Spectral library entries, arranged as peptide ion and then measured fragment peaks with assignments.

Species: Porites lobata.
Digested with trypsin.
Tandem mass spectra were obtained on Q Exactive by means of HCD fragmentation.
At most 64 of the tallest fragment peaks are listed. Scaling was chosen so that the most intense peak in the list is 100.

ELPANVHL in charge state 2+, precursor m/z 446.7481
70.066;50 immonium P
72.081;24 immonium V
81.034;4
84.045;8 immonium E-H2O
84.081;5
85.029;6
86.097;100 immonium L/I
97.029;13
101.071;11
102.055;6 a1
104.053;5
109.029;17
110.072;11 immonium H
120.081;26
127.039;15
129.066;5
129.102;9
136.076;10
141.018;5
141.102;7 internal-PA-CO
143.118;7
147.113;8
159.092;7
169.097;6 internal-PA
171.113;6
175.119;9
185.165;15
187.060;4
188.070;17
196.144;11
197.128;25
199.180;21
201.123;11
205.097;23
213.160;5
214.155;19
215.055;7
215.139;46 a2
221.095;10
224.139;13
225.123;7 b2-H2O
227.175;14
242.150;8
243.134;7 b2
246.140;8
251.068;7
260.137;13
263.139;6
269.143;4
269.161;15 y2
283.140;6 internal-PAN
297.200;5
325.684;51 y6^2
349.163;4
354.213;4
360.029;4
382.208;5 internal-PANV
428.229;6
438.172;5
482.272;5 y4
519.267;6 internal-PANVH
553.309;8 y5
650.362;9 y6
667.341;7
P(correct): 0.95

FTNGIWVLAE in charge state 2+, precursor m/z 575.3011
84.045;12 immonium E-H2O
86.097;100 immonium L/I
97.395;6
102.055;13 immonium E
104.053;3
120.081;34 immonium F
129.102;4
130.050;19 y1-H2O
130.065;6
136.076;12
143.118;2
147.113;3
148.060;97 y1
157.134;11 internal-LA-CO
159.092;14 immonium W
166.086;4
172.072;3 internal-NG
173.092;4
173.129;3
175.119;2
176.107;3
178.053;4
184.061;4
185.128;21 internal-LA
185.165;5 internal-VL-CO
201.087;10 y2-H2O
210.025;4
213.160;6 internal-VL
219.097;79 y2
221.128;5 a2
249.123;6 b2
251.067;3
257.161;2
258.160;7 internal-WV-CO
263.103;3
273.120;4 internal-TNG
284.197;3 internal-VLA
285.156;6 internal-NGI
286.155;15 internal-WV
332.181;9 y3
341.181;4
357.193;4 internal-GIW
369.176;3
386.203;3 internal-TNGI
399.240;6 internal-IWV
420.187;7 b4
454.209;2
471.235;3 internal-NGIW
488.250;4
505.276;6 a5
515.262;2 b5-H2O
516.247;3 b5-NH3
533.273;5 b5
553.276;2
684.316;3
701.340;5 b6-H2O
702.322;4 b6-NH3
719.348;7 b6
773.399;2
783.381;4
800.408;5 b7-H2O
801.396;5 b7-NH3
818.419;10 b7
931.501;3 b8
P(correct): 0.99

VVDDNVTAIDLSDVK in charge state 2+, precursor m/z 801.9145
120.081;23
129.102;16 y1-H2O
130.086;6 y1-NH3
136.076;5
147.113;14 y1
155.082;7
155.118;77
169.097;6
171.149;85 a2
175.119;6
183.113;6
185.092;7
185.165;12
199.144;35 b2
210.025;29
213.087;7
214.119;6 internal-NV
225.160;6
229.118;5 internal-ID
230.077;5 internal-DN
233.165;16
246.182;16 y2
251.175;100
261.160;5
268.202;33
270.145;9
294.181;5
314.171;9 b3
329.146;6 internal-DNV
329.182;7
345.104;13 internal-DDN
361.208;10 y3
383.193;5
399.150;5
423.235;6
444.172;18 internal-VDDN
448.241;14 y4
480.281;11
498.220;13
525.232;6 b5-H2O
526.214;22 b5-NH3
543.241;21 b5
561.325;18 y5
562.259;11
597.290;8
625.284;5 b6-NH3
642.312;9 b6
662.792;6
663.295;8
676.351;29 y6
694.789;18
695.291;32
698.282;6
701.229;6
745.353;7
789.435;22 y7
860.471;32 y8
961.520;97 y9
1060.586;16 y10
1123.508;44
1174.630;10 y11
1289.655;9 y12
1335.589;58
1404.686;36 y13
P(correct): 0.99

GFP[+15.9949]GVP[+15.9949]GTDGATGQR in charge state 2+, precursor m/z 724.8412
101.071;3 immonium Q
108.383;5
110.939;2
120.081;6 immonium F
126.055;2
129.102;5
133.043;2
136.076;45
138.055;2
143.081;3
147.113;4
159.076;3
171.076;42
173.128;4
175.119;8 y1
177.102;8 a2
188.103;19
201.123;3
204.086;2
205.097;3 b2
210.025;9
212.103;5
215.139;3
216.098;2
226.118;4
242.150;22
249.160;4
251.068;8
262.086;2
270.145;32 internal-P[+15.9949]GV
290.146;4
320.124;35
327.166;4 internal-GVP[+15.9949]G
338.134;17
341.145;9
375.167;8 b4
387.151;4 internal-P[+15.9949]GTD
391.144;2
409.153;4
423.222;3
446.240;20 a5
474.235;10 b5
479.223;5 y10-H2O^2
488.228;38 y10^2
499.731;8
537.762;4 y11^2
589.305;11 y6
600.317;4
622.797;26 y13^2
658.315;16
707.204;5
787.357;4
805.378;2 y8
858.430;3
862.399;5 y9
901.398;4
918.449;4
957.436;4 y10-H2O
975.448;100 y10
998.452;55
1015.500;3
1074.514;2 y11
1131.537;4 y12
1244.573;5
P(correct): 0.90

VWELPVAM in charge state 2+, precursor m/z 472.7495
70.066;42 immonium P
72.081;44 immonium V
74.061;8
84.045;9 immonium E-H2O
84.081;3
86.097;64 immonium L/I
89.060;4
92.017;3
97.394;4
101.071;7
102.055;6 immonium E
104.053;30 immonium M
116.071;4
118.086;6
120.081;29
127.087;13
129.102;4
130.065;5
133.032;19
133.086;3
136.076;6
143.118;4 internal-VA-CO
147.113;3
150.058;100 y1
155.081;3
159.092;7 immonium W
161.092;3
166.086;3
169.133;14 internal-PV-CO
171.112;4 internal-VA
173.092;3
173.128;3
175.090;6
185.165;5
187.087;5
197.128;19 internal-PV
201.123;3
210.025;4
211.144;3 internal-LP
213.160;3
221.095;39 y2
228.134;4
229.119;3
231.171;3
243.134;2 internal-EL
251.068;13
258.160;7 a2
268.165;11 internal-PVA
277.117;3
286.155;23 b2
296.196;3
311.027;3
313.171;2
316.129;7 internal-WE
320.161;5 y3
325.187;5
339.239;3
367.233;3
415.197;24 b3
417.217;4 y4
429.213;5 internal-WEL
512.251;4
528.281;11 b4
625.333;5 b5
P(correct): 0.98